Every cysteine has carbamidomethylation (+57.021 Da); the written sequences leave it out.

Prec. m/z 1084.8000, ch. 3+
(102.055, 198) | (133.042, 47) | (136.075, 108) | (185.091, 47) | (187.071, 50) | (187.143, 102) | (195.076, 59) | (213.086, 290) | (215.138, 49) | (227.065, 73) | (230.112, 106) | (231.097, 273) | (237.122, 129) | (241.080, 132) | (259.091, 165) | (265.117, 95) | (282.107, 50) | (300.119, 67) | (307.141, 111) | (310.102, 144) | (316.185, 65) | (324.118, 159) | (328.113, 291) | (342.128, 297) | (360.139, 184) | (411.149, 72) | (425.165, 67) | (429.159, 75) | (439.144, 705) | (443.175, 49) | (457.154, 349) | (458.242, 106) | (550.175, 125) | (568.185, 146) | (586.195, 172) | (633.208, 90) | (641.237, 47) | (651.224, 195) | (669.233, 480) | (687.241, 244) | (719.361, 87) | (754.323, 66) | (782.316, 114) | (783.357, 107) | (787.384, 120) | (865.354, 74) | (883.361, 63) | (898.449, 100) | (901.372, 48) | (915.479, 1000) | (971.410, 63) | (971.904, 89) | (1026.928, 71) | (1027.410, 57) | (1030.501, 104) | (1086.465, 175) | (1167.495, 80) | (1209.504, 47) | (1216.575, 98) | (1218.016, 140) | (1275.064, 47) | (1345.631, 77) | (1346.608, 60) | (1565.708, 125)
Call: QDTEETITYTQCTDGYEWDPVRQQCK selected as M+1
Estimated probability: 75%
Other contenders: Q[Deamidated]DTEETITYTQCTDGYEWDPVRQQCK, probability 15%
A deamidated peptide is hard to tell from a heavier isotope of the unmodified one.
Species: Homo sapiens
Peak identities for the first candidate: 102.055 Imm-E, 133.042 Imm-C(cam), 136.075 Imm-Y, 227.065 b2-NH3, 307.141 y2, 316.185 internal-TIT, 328.113 b3-NH3, 342.128 internal-TEE-H2O, 360.139 internal-TEE, 457.154 b4-NH3, 458.242 y7++, 586.195 b5-NH3, 687.241 b6-NH3, 719.361 y5, 783.357 y12++, 898.449 y7-NH3, 901.372 b8-NH3, 915.479 y7, 971.410 y15++, 971.904 y15++ M+1, 1026.928 y16-NH3++, 1030.501 y8, 1167.495 y18++, 1209.504 y19-NH3++, 1216.575 y9, 1218.016 y19++, 1345.631 y10, 1565.708 y12

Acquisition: The sample comes from Homo sapiens. Recorded for this sample: strain: HUVEC (primary human umbilical vein endothelial cells); treatment: untreated; method: shotgun LC-MS/MS, Q Exactive. Fragmentation: HCD.